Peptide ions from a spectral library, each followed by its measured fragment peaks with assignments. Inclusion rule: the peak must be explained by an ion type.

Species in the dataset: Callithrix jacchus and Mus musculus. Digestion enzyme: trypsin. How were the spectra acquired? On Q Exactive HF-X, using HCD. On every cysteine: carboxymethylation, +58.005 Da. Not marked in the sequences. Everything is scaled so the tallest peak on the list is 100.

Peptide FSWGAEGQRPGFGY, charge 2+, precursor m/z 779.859
120.081 [46] imm F / 136.076 [14] imm Y / 159.092 [100] imm W / 207.112 [11] a2
235.107 [7] b2 / 244.108 [8] WG internal / 403.175 [7] b3-H2O / 540.245 [14] y5
696.345 [11] y6 / 881.425 [36] y8 / 1010.465 [26] y9 / 1081.503 [16] y10
1138.527 [54] y11
Estimated confidence: 99%

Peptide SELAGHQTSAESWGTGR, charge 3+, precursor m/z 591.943
129.066 [13] AG internal / 159.092 [45] imm W / 175.119 [34] y1 / 189.087 [75] a2
217.082 [85] b2 / 266.124 [19] HQ internal / 330.167 [15] b3 / 390.209 [100] y4
576.287 [50] y5 / 663.320 [53] y6 / 723.337 [13] b7 / 792.361 [26] y7
863.400 [15] y8 / 950.433 [20] y9 / 1051.477 [24] y10 / 1179.533 [13] y11
1180.514 [12] b12-H2O
Estimated confidence: 99%

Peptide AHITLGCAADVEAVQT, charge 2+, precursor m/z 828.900
120.066 [13] y1 / 143.117 [15] LG-CO internal / 171.113 [21] LG internal / 209.103 [36] b2
215.139 [12] IT internal / 228.134 [32] VQ internal / 230.113 [100] y2-H2O / 231.096 [68] y2-NH3
248.124 [58] y2 / 322.187 [19] b3 / 344.145 [14] DVE internal / 423.236 [13] b4
518.307 [16] b5-H2O / 754.358 [12] b7 / 825.390 [20] b8 / 896.423 [23] b9
1011.455 [77] b10 / 1110.512 [27] b11 / 1239.552 [22] b12 / 1310.583 [40] b13
1409.653 [17] b14
Estimated confidence: 99%